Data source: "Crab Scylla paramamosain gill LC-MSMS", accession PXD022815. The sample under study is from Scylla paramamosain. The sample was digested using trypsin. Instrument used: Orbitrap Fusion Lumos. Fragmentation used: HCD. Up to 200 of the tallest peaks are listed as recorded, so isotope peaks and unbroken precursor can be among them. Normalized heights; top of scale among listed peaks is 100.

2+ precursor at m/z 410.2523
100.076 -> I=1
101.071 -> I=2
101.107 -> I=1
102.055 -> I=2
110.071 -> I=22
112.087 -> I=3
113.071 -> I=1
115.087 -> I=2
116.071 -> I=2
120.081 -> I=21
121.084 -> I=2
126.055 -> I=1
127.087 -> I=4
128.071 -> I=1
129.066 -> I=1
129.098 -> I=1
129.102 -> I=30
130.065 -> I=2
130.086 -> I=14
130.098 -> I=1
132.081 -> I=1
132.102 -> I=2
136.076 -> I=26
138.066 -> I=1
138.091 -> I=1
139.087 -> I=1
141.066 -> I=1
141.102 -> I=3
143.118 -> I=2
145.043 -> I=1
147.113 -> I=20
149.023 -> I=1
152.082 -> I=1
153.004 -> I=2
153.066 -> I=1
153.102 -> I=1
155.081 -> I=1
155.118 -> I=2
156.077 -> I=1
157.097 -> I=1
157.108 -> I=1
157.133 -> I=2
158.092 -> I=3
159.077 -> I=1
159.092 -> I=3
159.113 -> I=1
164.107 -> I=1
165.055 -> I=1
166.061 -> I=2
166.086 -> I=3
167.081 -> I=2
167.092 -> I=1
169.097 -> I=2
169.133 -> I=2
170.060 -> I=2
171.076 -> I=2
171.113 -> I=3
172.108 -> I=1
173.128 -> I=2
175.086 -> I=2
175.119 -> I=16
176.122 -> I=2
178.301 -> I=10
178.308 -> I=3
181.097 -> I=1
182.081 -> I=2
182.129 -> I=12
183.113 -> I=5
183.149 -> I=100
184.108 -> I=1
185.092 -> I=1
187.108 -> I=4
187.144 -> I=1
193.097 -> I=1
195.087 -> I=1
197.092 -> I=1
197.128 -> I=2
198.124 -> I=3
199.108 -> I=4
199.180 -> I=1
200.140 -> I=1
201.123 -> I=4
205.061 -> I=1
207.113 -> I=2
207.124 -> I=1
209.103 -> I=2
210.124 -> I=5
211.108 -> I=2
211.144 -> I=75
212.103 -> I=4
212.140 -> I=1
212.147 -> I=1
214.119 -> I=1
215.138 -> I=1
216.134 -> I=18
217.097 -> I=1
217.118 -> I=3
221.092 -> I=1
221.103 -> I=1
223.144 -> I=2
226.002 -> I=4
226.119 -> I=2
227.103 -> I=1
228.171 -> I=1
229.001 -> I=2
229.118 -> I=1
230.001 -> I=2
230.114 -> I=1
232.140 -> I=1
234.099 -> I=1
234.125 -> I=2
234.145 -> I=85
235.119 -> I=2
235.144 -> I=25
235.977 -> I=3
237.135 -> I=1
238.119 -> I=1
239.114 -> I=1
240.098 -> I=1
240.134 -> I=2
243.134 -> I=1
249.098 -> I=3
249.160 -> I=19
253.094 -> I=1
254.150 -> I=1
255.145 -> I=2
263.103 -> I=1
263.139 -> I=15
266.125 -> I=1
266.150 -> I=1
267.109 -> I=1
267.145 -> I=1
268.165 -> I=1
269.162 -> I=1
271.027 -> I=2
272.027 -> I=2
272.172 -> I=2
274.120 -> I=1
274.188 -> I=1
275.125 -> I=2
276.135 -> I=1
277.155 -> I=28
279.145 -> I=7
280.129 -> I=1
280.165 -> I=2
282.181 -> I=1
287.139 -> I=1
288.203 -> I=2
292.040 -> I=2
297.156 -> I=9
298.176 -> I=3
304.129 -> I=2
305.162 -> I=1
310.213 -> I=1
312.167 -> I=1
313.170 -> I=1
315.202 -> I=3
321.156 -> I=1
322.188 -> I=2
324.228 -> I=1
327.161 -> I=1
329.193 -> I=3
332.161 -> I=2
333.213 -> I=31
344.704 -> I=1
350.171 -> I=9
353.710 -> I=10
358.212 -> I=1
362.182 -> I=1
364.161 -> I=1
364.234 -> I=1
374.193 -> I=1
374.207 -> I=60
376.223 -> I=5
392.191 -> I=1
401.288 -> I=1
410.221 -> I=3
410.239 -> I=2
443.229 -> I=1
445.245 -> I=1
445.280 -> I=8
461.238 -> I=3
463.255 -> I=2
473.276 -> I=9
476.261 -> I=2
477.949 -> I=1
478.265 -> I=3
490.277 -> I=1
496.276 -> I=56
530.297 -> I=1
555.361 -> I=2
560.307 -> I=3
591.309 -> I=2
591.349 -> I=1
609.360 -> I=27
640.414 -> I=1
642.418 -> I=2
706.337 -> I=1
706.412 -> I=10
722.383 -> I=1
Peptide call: IPIYVSK, probability 0.99
Elemental formula: C40H66N8O10; Monoisotopic mass: 818.4902 Da; Share of listed intensity explained: 66%; Cleavages seen: 6 of 6; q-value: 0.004; From protein: Nucleoplasmin core domain-containing protein (O3P69_009217, A0AAW0TBZ1); Protein positions: 75-81; Observed mass: 818.490 Da; Order not shown by the fragments: none
Identified fragments:
- a2, 183.149
- y2, 234.145
- b2, 211.144
- internal-PIY, 374.207
- y4, 496.276
- y3, 333.213
- y1-H2O, 129.102
- internal-IY, 277.155
- y5, 609.360
- imm Y, 136.076
- internal-YV-CO, 235.144
- y1, 147.113
- internal-IY-CO, 249.160
- y2-H2O, 216.134
- internal-YV, 263.139
- y1-NH3, 130.086
- y6, 706.412
- y6++, 353.710
- internal-YVS, 350.171
- internal-PIYV, 473.276
- internal-IYV, 376.223
- internal-VS, 187.108
- y3-H2O, 315.202
- y4-H2O, 478.265
- internal-PIYVS, 560.307
- y2-NH3, 217.118
- internal-VS-H2O, 169.097
- internal-IYVS, 463.255
- internal-YVS-H2O, 332.161
- internal-VS-CO, 159.113
- y6-H2O++, 344.704
- imm K, 101.107
- y5-H2O, 591.349
- b3, 324.228
- b2 iso1, 212.147